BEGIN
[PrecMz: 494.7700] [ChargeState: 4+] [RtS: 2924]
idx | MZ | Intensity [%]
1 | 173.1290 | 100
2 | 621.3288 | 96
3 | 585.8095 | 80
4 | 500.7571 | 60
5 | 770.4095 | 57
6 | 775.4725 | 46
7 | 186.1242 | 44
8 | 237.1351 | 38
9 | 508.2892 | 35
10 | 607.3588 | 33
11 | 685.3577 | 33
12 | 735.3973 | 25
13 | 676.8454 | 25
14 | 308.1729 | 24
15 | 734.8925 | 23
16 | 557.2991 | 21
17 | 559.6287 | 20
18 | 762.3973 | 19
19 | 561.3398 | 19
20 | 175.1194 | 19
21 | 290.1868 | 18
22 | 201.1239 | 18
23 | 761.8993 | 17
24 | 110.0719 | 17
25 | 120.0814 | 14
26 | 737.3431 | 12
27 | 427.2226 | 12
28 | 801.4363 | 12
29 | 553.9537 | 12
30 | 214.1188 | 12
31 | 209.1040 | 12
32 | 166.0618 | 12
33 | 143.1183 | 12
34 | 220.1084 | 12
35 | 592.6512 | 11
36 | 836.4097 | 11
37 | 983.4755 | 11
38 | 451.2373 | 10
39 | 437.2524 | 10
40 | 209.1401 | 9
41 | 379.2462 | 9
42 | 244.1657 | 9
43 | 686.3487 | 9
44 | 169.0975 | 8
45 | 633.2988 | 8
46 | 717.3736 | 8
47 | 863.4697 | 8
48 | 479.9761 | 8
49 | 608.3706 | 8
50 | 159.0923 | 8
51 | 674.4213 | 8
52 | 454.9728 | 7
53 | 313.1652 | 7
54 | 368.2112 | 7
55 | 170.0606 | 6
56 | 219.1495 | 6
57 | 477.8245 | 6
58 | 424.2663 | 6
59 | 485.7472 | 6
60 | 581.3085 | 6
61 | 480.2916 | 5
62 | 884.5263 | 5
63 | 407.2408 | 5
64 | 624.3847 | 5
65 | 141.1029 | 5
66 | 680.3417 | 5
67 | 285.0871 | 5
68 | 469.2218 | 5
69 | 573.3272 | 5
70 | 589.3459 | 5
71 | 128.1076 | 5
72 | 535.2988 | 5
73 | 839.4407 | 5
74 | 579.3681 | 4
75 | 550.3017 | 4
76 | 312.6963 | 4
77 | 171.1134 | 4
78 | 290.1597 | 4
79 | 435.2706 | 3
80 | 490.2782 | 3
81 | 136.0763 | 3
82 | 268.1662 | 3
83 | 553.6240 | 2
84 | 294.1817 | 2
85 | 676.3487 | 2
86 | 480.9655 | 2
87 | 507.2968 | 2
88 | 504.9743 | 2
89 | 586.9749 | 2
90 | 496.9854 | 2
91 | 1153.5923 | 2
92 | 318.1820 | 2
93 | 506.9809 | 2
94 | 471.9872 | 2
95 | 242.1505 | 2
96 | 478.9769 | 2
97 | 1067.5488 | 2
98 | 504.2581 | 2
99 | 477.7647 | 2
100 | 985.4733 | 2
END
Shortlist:
#1 SIVHAVQAGIFVERMYR	65%
#2 SIVHAVQAGIFVERM(ox)FR	35%
The evidence is split between these peptides.
Neutral mass: 1975.051 Da
Peak identities (top candidate):
imm. H	110.07
imm. F	120.08
imm. Y	136.08
int(AV-28)	143.12
int(AV)	171.11
a2	173.13
y1	175.12
b2	201.12
int(HA)	209.10
int(VH-28)	209.14
int(VH)	237.14
int(AGI)	242.15
int(VHA)	308.17
y4(2+)	313.17
int(GIF)	318.18
b7(2+)	368.21
int(VHAV)	407.24
y6(2+)	427.22
b4	437.25
y3	469.22
a5	480.29
b5-18	490.28
y7(2+)	500.76
b5	508.29
y8(2+)	557.30
y14(3+)	559.63
y9(2+)	585.81
b6-18	589.35
y15(3+)	592.65
b6	607.36
y10(2+)	621.33
y11-18(2+)	676.35
y11-17(2+)	676.85
y11(2+)	685.36
y12(2+)	734.89
y12(2+) iso1	735.40
y5-17	737.34
y13-17(2+)	761.90
y13-17(2+) iso1	762.40
y13(2+)	770.41
y6-17	836.41
b9	863.47
y7-17	983.48
y9-17	1153.59

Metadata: Source organism: Homo sapiens. Proteins were subjected to digestion with trypsin. Precursor fragmentation: HCD.